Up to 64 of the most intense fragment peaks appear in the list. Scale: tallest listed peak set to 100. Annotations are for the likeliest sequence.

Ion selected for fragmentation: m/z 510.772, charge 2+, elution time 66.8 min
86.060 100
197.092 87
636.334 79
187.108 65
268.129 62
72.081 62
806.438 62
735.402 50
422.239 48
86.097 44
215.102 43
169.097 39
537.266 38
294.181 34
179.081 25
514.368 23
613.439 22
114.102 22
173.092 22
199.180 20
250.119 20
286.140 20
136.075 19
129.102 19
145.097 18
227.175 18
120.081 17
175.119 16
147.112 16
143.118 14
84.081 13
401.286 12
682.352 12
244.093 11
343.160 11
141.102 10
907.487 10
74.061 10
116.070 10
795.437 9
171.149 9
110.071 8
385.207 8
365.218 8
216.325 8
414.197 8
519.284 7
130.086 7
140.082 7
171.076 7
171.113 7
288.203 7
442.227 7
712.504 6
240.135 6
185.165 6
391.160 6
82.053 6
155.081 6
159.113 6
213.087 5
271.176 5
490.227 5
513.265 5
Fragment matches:
147.11,y1
294.18,y2
365.22,y3
422.24,y4
537.27,y5
636.33,y6
735.40,y7
806.44,y8
907.49,y9
215.10,b2
286.14,b3
385.21,b4
129.10,y1-H2O
130.09,y1-NH3
197.09,b2-H2O
268.13,b3-H2O
86.06,a1
187.11,a2
143.12,int AV-CO
145.10,int TA-CO
155.08,int TA-H2O
171.11,int AV
173.09,int TA
244.09,int DGA
343.16,int VDGA
391.16,int DGAF
72.08,V immonium
74.06,T immonium
84.08,K-NH3 immonium
120.08,F immonium
Interpretation: (ac)-ATAVVDGAFK [very likely, 85%]; else something else [long shot, 15%]
Chemical formula: C46H73N11O15 | Theoretical neutral mass: 1019.5288 Da | Explained intensity: 68% | Bond coverage: 9 of 9 | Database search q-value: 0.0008 | Protein: Peroxiredoxin-2 (PRDX2, P32119) | Species: Homo sapiens | Order not fixed by the main ion series: none

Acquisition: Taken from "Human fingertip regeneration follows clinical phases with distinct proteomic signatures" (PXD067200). The sample was obtained from Homo sapiens. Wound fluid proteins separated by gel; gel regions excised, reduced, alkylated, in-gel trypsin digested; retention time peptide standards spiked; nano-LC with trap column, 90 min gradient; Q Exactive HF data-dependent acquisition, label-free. The sample: material: wound fluid; clinical group: fingertip amputation wound; treatment: silicone finger cap. The peptides come from proteins digested with trypsin. For these measurements the instrument was Q Exactive HF.